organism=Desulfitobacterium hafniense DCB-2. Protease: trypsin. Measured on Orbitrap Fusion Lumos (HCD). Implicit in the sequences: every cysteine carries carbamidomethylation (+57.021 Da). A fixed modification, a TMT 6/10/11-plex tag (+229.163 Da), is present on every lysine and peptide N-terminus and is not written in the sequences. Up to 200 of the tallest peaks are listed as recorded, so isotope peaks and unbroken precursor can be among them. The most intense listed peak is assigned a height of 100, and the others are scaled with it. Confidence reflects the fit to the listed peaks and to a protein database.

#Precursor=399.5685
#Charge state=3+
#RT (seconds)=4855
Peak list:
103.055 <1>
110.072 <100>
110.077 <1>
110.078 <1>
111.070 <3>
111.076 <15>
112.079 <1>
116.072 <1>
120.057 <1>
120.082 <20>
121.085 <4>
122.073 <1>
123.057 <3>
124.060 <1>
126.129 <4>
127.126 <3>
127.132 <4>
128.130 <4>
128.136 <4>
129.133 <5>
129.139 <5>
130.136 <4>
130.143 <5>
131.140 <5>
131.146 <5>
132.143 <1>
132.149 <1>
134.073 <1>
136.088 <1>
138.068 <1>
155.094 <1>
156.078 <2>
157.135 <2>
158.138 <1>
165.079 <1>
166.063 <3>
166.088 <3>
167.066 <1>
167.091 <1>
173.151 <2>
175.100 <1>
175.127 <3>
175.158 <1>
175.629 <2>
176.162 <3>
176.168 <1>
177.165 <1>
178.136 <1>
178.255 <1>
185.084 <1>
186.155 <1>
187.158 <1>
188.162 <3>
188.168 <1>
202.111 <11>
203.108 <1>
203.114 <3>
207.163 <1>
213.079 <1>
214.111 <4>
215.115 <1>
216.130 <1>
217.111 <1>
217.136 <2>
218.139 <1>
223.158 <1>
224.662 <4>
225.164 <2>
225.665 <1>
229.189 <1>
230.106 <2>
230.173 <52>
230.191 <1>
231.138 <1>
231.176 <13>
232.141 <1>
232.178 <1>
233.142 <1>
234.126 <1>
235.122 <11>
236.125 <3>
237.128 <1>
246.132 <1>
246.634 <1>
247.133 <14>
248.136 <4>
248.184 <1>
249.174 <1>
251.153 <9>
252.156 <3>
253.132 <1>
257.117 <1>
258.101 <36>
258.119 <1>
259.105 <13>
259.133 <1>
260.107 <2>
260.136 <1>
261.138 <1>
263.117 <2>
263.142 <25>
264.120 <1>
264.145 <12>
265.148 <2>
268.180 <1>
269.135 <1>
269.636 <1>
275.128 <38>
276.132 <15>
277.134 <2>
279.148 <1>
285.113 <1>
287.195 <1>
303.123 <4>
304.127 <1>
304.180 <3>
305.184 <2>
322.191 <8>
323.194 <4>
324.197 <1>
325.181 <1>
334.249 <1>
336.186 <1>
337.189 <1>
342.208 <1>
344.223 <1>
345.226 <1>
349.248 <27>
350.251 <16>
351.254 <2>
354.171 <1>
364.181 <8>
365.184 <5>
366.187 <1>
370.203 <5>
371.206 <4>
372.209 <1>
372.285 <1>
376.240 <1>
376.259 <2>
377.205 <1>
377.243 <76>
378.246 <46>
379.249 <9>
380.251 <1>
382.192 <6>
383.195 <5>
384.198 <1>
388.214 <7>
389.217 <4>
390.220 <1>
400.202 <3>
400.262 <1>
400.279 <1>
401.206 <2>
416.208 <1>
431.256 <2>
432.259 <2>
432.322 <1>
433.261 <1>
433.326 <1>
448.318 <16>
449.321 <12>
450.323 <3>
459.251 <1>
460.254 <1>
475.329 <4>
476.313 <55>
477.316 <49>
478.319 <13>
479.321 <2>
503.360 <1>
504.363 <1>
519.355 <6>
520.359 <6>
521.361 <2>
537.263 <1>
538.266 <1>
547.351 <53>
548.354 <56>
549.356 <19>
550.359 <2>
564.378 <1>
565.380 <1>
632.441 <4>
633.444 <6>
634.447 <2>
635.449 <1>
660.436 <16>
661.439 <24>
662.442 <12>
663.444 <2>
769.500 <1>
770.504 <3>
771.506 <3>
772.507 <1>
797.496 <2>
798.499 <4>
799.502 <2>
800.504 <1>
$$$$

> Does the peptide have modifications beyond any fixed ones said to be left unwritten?
No modifications to list.

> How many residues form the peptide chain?
8 residues.

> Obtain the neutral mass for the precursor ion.
Using (m/z − 1.00728) × 3, the mass is 1195.684 Da.

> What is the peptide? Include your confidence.
FVAIHHPF
How sure: 99%

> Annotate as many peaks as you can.
imm H (110.072), imm F (120.082), imm F iso1 (121.085), reporter ion (126.129), reporter ion (127.126), reporter ion (127.132), reporter ion (128.130), reporter ion (128.136), reporter ion (129.133), reporter ion (129.139), reporter ion (130.136), reporter ion (130.143), reporter ion (131.140), reporter ion (131.146), reporter ion iso1 (132.143), reporter ion iso1 (132.149), y1 (166.088), y1 iso1 (167.091), int(IH-CO) (223.158), cleaved tag (230.173), cleaved tag iso1 (231.176), cleaved tag iso2 (232.178), int(HP) (235.122), int(HP) iso1 (236.125), int(HP) iso2 (237.128), int(HH-CO) (247.133), int(HH-CO) iso1 (248.136), int(IH) (251.153), int(IH) iso1 (252.156), y2 (263.142), y4(2+) (269.135), int(HH) (275.128), int(HH) iso1 (276.132), int(HH) iso2 (277.134), int(AIH) (322.191), int(AIH) iso1 (323.194), int(AIH) iso2 (324.197), a1 (349.248), b1 (377.243), y3-H2O (382.192), int(IHH) (388.214), a2 (448.318), int(AIHH) (459.251), b2 (476.313), a3 (519.355), y4 (537.263), b3 (547.351), a4 (632.441), b4 (660.436), a5 (769.500), b5 (797.496)

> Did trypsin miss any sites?
None present.

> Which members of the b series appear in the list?
b1, b2, b3, b4 and b5.

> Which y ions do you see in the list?
y1, y2 and y4.

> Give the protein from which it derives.
Aspartate--tRNA(Asp/Asn) ligase (aspS, B8FQR6), residues 445 to 452.